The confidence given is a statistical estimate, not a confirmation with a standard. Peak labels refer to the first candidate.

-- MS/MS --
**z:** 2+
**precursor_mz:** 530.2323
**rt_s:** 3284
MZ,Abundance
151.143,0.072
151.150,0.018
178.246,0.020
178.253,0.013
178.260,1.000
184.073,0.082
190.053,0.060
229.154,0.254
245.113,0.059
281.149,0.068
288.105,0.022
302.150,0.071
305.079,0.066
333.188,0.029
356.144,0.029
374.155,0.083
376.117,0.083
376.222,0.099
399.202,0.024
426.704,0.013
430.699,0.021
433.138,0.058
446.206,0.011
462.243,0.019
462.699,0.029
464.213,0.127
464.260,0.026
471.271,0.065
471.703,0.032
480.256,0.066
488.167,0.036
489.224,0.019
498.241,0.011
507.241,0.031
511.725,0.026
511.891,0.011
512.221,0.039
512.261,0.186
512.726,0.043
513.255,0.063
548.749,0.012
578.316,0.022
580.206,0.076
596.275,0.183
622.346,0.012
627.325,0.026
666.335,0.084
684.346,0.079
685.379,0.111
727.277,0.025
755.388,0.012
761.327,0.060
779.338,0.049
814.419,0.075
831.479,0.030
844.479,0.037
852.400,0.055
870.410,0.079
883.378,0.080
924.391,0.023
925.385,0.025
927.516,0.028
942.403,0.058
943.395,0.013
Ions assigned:
190.053 b1
305.079 b2
333.188 y3
376.117 b3
426.704 y8-H2O^2
433.138 b4
462.243 y4-H2O
480.256 y4
580.206 b5
627.325 y5
666.335 y6-H2O
684.346 y6
727.277 b6
755.388 y7
852.400 y8-H2O
870.410 y8
883.378 b7
Likeliest peptide: (ac)-M(ox)DAGFFRGT [99%]
Molecular formula: C46H66N12O15S
Cleavages seen: 7 of 8
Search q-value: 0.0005
Protein match: Serine/arginine repetitive matrix protein 1 (SRRM1, Q8IYB3)
Order taken from the database: G8-T9
Probable second peptide in the scan: TFNTPAM(ox)YV, charge 2, m/z 530.24; its peaks: y2 281.149, b4 464.213, y5 596.275, b7 779.338, b8 942.403

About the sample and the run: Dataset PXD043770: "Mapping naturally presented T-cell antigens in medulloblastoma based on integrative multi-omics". Taxon: Homo sapiens. The sample: material: brain tumor tissue; clinical group: medulloblastoma; extract: HLA class I immunoprecipitation (W6/32). The analysis was done without digesting the sample with a protease. MS instrument: Orbitrap Fusion Lumos | fragmentation: CID.